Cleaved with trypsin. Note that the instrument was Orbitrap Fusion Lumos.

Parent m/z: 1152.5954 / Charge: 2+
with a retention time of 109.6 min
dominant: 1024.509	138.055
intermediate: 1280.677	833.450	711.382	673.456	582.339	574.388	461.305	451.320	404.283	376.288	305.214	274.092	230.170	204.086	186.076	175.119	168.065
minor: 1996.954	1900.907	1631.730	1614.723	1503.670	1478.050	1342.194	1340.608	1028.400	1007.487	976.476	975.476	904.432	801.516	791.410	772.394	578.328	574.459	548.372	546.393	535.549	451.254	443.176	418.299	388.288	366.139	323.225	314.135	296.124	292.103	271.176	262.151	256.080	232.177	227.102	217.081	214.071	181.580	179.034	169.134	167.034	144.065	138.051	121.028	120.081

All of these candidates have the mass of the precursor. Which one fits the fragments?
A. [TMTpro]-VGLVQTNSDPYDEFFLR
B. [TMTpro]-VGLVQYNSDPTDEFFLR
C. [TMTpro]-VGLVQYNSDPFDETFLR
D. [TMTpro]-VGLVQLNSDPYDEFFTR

B
Counting the matched b and y ions gives 11 for A, 14 for B, 12 for C and 9 for D.

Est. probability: 99%
Labelled peaks: 120.081 (imm F) | 175.119 (y1) | 217.081 (internal TD) | 271.176 (y2-NH3) | 296.124 (internal DPT-H2O) | 305.214 (intact tag) | 314.135 (internal DPT) | 376.288 (a1) | 404.283 (b1) | 443.176 (internal PTDE) | 461.305 (b2) | 546.393 (a3) | 574.388 (b3) | 582.339 (y4) | 673.456 (b4) | 711.382 (y5) | 801.516 (b5) | 1007.487 (y8-NH3) | 1024.509 (y8) | 1280.677 (b9) | 1340.608 (y11) | 1503.670 (y12) | 1631.730 (y13) | 1900.907 (y16)